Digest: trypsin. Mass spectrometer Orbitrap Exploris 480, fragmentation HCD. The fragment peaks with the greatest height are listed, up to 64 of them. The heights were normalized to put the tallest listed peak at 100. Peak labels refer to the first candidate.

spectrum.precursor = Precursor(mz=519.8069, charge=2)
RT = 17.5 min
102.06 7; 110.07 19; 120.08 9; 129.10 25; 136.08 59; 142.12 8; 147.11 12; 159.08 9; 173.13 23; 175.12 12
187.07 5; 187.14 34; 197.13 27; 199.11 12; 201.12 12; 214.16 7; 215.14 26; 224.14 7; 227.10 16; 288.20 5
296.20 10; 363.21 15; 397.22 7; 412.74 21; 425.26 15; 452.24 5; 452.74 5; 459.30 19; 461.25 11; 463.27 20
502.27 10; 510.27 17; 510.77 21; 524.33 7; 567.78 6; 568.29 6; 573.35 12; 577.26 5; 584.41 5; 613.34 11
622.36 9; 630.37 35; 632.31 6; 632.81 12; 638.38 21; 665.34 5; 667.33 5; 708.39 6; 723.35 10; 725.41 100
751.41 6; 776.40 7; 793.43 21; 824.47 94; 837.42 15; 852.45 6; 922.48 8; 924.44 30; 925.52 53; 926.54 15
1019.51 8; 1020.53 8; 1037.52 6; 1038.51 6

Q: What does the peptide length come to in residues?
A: Its length is 9 residues.

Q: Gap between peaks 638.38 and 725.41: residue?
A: The distance between the peaks is 87.03, which fits the residue mass of serine (S), 87.03.

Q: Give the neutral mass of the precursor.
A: Take the m/z, subtract 1.00728, multiply what remains by 2, and you get 1037.599 Da.

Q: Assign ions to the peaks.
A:
y1 +R: 175.12
y2 +I: 288.20
y3 +H: 425.26
y4 +V: 524.33
y5 +N: 638.38
y6 +S: 725.41
y6++: 363.21
y7 +V: 824.47
y7++: 412.74
y8 +T: 925.52
y8++: 463.27
b2 +IT: 215.14
b7: 751.41
y6-NH3: 708.39
b2-H2O: 197.13
b3-H2O: 296.20
a2: 187.14
internal TV-CO: 173.13
internal TV: 201.12
imm(H): 110.07

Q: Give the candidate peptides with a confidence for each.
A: ITVSNVHIR 0.99
Another precursor seems to contribute: QLVHFDKADPEYGNGVRK, charge 4, m/z 519.02; its peaks: y1 147.11, y4 459.30, y5 573.35, y6 630.37, y7 793.43, y8 922.48